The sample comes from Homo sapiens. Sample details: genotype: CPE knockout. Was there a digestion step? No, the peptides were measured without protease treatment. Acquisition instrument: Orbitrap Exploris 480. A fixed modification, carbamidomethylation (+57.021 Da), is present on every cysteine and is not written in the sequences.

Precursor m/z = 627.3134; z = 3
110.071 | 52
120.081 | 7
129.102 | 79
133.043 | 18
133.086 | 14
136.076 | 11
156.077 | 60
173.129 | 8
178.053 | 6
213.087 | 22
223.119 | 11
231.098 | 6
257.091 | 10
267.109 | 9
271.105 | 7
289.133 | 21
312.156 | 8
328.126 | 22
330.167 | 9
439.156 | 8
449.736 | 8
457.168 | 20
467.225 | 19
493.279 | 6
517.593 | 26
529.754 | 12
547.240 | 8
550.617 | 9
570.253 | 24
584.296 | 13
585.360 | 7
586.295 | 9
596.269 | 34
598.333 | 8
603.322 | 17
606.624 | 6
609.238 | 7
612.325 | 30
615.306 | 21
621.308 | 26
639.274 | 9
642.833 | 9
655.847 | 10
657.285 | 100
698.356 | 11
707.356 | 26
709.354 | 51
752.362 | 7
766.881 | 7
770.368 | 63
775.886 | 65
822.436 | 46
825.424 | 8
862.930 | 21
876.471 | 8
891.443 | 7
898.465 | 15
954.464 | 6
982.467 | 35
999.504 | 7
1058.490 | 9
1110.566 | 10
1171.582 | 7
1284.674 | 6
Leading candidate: [Acetyl]-STVHEILCKLSLEGDH - very strong
PTMs: acetylation on the N-terminus
Explained intensity: 81%
Bond coverage: 15 of 15
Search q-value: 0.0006
Stretches of unproven order: none
Matched peaks:
* 110.071 = Imm-H
* 133.043 = Imm-C(cam)
* 156.077 = y1
* 213.087 = b2-H2O
* 231.098 = b2
* 267.109 = internal-HE
* 271.105 = y2
* 289.133 = internal-CK
* 312.156 = b3-H2O
* 328.126 = y3
* 330.167 = b3
* 439.156 = y4-H2O
* 449.736 = y8^2
* 457.168 = y4
* 467.225 = b4
* 493.279 = internal-HEIL
* 517.593 = y13^3
* 529.754 = y9^2
* 550.617 = y14^3
* 570.253 = y5
* 584.296 = y15^3
* 586.295 = y10^2
* 596.269 = b5
* 603.322 = b10-H2O^2
* 612.325 = b10^2
* 621.308 = precursor-H2O^3
* 639.274 = y6-H2O
* 642.833 = y11^2
* 655.847 = b11^2
* 657.285 = y6
* 698.356 = y12-H2O^2
* 707.356 = y12^2
* 709.354 = b6
* 752.362 = y7-H2O
* 766.881 = y13-H2O^2
* 770.368 = y7
* 775.886 = y13^2
* 822.436 = b7
* 825.424 = y14^2
* 862.930 = b15^2
* 898.465 = y8
* 982.467 = b8
* 1058.490 = y9
* 1110.566 = b9
* 1171.582 = y10
* 1284.674 = y11